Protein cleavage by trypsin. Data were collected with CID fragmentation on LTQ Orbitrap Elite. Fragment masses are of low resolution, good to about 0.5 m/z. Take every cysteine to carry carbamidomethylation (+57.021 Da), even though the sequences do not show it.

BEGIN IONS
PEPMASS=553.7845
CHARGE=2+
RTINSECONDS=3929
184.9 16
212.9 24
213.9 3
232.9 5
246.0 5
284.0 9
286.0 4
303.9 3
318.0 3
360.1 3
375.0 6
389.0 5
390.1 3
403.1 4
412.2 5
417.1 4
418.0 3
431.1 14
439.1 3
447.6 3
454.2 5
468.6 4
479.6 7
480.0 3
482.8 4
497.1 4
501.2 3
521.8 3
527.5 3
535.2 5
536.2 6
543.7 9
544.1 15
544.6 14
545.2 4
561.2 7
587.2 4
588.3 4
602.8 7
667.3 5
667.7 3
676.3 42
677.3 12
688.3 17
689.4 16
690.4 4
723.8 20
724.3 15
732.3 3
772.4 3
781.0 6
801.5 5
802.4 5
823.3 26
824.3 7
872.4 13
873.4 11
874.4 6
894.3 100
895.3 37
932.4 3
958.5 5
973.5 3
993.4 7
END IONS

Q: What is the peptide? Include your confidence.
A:
#1 IVAFDWEAR - 99%

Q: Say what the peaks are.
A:
b2+ 212.9
y2+ 246.0
b3+ 284.0
y3+ 375.0
b4+ 431.1
prec-H2O++ 544.6
y4+ 561.2
y5+ 676.3
y5+ isotope 677.3
b6+ 732.3
y6+ 823.3
y6+ isotope 824.3
y7+ 894.3
y7+ isotope 895.3
b8+ 932.4
y8+ 993.4